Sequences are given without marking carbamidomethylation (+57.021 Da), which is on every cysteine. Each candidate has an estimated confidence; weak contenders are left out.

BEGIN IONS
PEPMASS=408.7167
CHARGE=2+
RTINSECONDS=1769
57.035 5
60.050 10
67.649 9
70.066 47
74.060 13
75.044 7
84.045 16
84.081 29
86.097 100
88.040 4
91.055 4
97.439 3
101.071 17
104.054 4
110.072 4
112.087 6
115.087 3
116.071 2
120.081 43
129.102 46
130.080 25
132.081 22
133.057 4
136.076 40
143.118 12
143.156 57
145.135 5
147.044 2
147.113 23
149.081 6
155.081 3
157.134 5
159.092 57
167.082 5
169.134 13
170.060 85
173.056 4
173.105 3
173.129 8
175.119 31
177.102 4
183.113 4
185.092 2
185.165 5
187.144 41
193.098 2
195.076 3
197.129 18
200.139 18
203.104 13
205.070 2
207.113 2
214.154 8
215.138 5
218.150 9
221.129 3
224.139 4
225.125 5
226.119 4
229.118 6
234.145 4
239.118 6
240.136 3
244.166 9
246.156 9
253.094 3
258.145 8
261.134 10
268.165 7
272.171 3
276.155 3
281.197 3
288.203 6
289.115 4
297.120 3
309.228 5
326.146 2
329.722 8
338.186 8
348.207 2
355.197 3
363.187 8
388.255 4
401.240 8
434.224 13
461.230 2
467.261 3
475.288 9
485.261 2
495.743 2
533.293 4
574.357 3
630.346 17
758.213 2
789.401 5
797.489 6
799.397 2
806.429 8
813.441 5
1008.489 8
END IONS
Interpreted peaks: y1 +K 147.11, y2 +E 276.16, y3 +S 363.19, y4 +A 434.22, y5 +V 533.29, y6 +P 630.35, y1-H2O 129.10, y2-H2O 258.15, imm. P 70.07, imm. E-H2O 84.05, imm. K-NH3 84.08, imm. W 159.09
Sequences that fit:
1. WPVASEK (prob. 99%)
Mods: none; Molecular formula: C38H57N9O11; Mass error: +1.3 ppm; Explained intensity: 23%; Bond coverage: 6 of 6; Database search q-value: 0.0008; Residues whose order the peaks leave open: none

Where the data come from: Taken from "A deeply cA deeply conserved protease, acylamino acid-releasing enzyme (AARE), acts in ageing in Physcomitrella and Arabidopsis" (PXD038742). Conditions of this sample: organism: Physcomitrella patens. Cleaved with trypsin. Acquisition was done on Q Exactive.